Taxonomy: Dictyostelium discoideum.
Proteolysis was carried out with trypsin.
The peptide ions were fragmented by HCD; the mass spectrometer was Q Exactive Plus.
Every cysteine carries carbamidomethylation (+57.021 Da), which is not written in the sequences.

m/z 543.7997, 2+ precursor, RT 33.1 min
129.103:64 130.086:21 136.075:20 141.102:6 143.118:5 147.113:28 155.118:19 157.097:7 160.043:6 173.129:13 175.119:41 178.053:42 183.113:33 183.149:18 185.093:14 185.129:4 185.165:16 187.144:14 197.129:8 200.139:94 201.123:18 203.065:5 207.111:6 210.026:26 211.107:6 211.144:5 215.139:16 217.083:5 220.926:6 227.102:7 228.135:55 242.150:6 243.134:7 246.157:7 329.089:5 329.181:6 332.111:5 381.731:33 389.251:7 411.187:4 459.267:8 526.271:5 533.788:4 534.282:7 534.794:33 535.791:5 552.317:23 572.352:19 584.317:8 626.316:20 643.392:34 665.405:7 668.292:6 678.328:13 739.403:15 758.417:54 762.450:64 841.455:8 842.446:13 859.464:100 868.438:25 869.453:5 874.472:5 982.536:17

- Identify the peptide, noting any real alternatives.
  NLTDALNVAR
Confidence: near certain
Alternatives: none found

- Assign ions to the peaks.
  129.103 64 n/a
130.086 21 n/a
136.075 20 n/a
141.102 6 n/a
143.118 5 n/a
147.113 28 n/a
155.118 19 n/a
157.097 7 n/a
160.043 6 n/a
173.129 13 n/a
175.119 41 y1
178.053 42 n/a
183.113 33 n/a
183.149 18 n/a
185.093 14 n/a
185.129 4 n/a
185.165 16 n/a
187.144 14 n/a
197.129 8 n/a
200.139 94 a2
201.123 18 n/a
203.065 5 n/a
207.111 6 n/a
210.026 26 n/a
211.107 6 b2-NH3
211.144 5 n/a
215.139 16 n/a
217.083 5 n/a
220.926 6 n/a
227.102 7 n/a
228.135 55 b2
242.150 6 n/a
243.134 7 n/a
246.157 7 y2
329.089 5 n/a
329.181 6 b3
332.111 5 n/a
381.731 33 n/a
389.251 7 n/a
411.187 4 n/a
459.267 8 y4
526.271 5 n/a
533.788 4 n/a
534.282 7 n/a
534.794 33 prec-H2O 2+
535.791 5 n/a
552.317 23 n/a
572.352 19 y5
584.317 8 n/a
626.316 20 n/a
643.392 34 y6
665.405 7 n/a
668.292 6 n/a
678.328 13 n/a
739.403 15 n/a
758.417 54 y7
762.450 64 n/a
841.455 8 n/a
842.446 13 y8-NH3
859.464 100 y8
868.438 25 n/a
869.453 5 n/a
874.472 5 n/a
982.536 17 n/a

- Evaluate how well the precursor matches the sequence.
  +1.8 ppm, based on a calculated m/z of 543.7987.

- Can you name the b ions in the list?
  b2 and b3.

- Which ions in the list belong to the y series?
  y1, y2, y4, y5, y6, y7 and y8.

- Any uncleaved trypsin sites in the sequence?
  Zero.